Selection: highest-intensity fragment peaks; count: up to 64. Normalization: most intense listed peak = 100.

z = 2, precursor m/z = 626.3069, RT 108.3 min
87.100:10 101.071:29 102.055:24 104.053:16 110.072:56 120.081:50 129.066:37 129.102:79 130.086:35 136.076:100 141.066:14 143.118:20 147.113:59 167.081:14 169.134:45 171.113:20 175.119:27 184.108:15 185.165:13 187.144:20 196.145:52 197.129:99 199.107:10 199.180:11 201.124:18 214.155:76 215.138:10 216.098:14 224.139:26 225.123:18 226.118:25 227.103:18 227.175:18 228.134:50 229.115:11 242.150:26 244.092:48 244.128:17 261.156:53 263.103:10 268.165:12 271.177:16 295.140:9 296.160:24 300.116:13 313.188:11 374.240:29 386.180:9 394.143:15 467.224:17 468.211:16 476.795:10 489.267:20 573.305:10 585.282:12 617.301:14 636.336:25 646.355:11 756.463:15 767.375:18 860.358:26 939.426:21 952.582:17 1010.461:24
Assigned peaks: 147.113 [y1], 261.156 [y2], 374.240 [y3], 489.267 [y4], 636.336 [y5], 767.375 [y6], 939.426 [y8], 1010.461 [y9], 242.150 [b2], 313.188 [b3], 129.102 [y1-H2O], 130.086 [y1-NH3], 244.128 [y2-NH3], 224.139 [b2-H2O], 225.123 [b2-NH3], 296.160 [b3-NH3], 467.224 [b5-H2O], 468.211 [b5-NH3], 860.358 [b8-H2O], 101.071 [a1], 214.155 [a2], 617.301 [parent-H2O++], 244.092 [internal AGD], 394.143 [internal DMF], 104.053 [Imm-M], 120.081 [Imm-F]
First choice: QLAGDMFDLNK [99%]
Mods: none; Molecular formula: C54H86N14O18S; Calculated monoisotopic mass: 1250.5965 Da; Source protein: Putative phospholipase B-like 3 (Y54F10AM.8, Q9BL07); Organism: Caenorhabditis elegans; Cleavage: one end was not made by the enzyme

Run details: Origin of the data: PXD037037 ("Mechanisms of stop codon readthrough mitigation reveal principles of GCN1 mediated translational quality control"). Organisms in this study: Caenorhabditis elegans and Homo sapiens. The proteins underwent trypsin digestion. Instrument: Q Exactive HF; fragmentation: HCD.